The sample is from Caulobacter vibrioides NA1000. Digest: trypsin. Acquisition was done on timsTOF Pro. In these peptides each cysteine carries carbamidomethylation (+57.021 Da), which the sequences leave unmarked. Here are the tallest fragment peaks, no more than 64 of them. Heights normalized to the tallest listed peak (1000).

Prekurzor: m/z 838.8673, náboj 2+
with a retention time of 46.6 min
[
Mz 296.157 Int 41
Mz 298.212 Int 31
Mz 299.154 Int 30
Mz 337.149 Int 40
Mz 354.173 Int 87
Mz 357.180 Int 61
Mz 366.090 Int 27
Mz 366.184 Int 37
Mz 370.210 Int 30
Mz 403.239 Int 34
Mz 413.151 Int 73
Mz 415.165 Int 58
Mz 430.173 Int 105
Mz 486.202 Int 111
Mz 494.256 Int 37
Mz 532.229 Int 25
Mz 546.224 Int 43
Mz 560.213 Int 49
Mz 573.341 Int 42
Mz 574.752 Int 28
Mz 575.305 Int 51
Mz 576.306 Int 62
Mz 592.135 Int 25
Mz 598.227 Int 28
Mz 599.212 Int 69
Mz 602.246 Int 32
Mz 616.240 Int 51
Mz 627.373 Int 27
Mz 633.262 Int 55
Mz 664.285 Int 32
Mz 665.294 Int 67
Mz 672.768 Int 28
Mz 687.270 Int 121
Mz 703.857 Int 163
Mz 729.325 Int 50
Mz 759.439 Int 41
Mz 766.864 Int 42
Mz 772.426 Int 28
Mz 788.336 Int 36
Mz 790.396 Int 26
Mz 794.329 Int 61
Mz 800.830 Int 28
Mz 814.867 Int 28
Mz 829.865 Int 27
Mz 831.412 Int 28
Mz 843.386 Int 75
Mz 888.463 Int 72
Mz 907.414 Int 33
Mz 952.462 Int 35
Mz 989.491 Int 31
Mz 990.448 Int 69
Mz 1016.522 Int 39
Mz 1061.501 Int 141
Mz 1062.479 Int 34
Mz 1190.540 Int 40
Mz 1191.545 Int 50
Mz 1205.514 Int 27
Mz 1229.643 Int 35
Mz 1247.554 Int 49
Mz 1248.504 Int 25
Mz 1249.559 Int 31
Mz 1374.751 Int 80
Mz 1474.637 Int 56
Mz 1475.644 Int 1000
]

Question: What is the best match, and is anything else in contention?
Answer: SNPMGEAFDYAEAFK [firm]

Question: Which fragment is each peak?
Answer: 494.26 (y4); 843.39 (y7); 990.45 (y8); 1061.50 (y9); 1190.54 (y10); 1247.55 (y11); 1475.64 (y13); 430.17 (b4); 616.24 (b6); 687.27 (b7); 729.33 (y13-H2O²⁺); 413.15 (b4-NH3); 598.23 (b6-H2O); 599.21 (b6-NH3); 829.87 (precursor-H2O²⁺); 415.17 (int(PMGE)); 486.20 (int(PMGEA)); 1191.55 (y10 iso1)

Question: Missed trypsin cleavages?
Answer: No, none.

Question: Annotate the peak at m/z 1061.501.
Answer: m/z 1061.501 represents y9, namely the last 9 residues (AFDYAEAFK), charge 1+.

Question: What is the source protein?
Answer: Catalase-peroxidase (katG, O31066), residues 43 to 57.

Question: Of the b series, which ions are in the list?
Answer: b4, b6 and b7.